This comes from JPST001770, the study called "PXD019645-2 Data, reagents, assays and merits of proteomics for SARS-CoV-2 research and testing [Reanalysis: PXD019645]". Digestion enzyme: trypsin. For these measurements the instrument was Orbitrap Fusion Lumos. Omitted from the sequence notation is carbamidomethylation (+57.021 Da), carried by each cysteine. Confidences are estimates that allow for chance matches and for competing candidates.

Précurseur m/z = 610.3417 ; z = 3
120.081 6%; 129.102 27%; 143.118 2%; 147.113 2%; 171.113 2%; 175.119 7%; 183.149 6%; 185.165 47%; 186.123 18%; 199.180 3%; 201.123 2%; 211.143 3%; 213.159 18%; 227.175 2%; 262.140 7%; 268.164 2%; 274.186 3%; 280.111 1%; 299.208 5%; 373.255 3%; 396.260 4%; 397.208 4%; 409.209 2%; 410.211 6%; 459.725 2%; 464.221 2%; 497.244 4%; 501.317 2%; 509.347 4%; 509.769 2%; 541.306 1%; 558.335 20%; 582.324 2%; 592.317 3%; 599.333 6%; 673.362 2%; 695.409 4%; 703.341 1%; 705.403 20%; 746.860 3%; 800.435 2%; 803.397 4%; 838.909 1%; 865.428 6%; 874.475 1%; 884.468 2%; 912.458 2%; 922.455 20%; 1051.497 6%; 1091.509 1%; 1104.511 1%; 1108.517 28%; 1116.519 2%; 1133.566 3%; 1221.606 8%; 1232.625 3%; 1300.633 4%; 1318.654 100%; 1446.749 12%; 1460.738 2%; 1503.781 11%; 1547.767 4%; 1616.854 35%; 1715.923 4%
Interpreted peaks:
- 175.12: y1
- 274.19: y2
- 373.26: y3
- 501.32: y4
- 558.34: y5
- 705.40: y6
- 865.43: y7
- 922.46: y8
- 1051.50: y9
- 1108.52: y10
- 1221.61: y11
- 1318.65: y12
- 1446.75: y13
- 1503.78: y14
- 1616.85: y15
- 1715.92: y16
- 213.16: b2
- 541.31: y5-NH3
- 1300.63: y12-H2O
- 185.17: a2
- 143.12: int(LG-CO)
- 171.11: int(LG)
- 183.15: int(PL-CO)
- 186.12: int(GK)
- 211.14: int(PL)
- 268.16: int(PLG)
- 299.21: int(LGK)
- 396.26: int(LGKP)
- 397.21: int(PLGE)
- 120.08: immonium F
Candidate peptides:
  LVLGKPLGEGCFGQVVR (0.99)
Formula: C82H137N23O22S | Calculated monoisotopic mass: 1828.0029 Da | Intensity explained: 78% | Cleavages seen: 16 of 16 | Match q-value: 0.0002 | Neutral mass: 1828.003 Da